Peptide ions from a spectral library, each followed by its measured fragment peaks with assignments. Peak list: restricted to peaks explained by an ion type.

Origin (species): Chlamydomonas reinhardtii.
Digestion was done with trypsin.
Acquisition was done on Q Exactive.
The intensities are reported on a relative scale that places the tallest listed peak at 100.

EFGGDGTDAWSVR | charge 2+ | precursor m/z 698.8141
361.226(77) "y3"
547.301(21) "y4"
551.755(46) "y11-H2O²⁺"
618.335(32) "y5"
634.290(38) "y12²⁺"
664.261(43) "b7"
733.371(28) "y6"
891.434(100) "y8"
1063.474(38) "y10"
1120.523(30) "y11"
Confidence: confident, 99%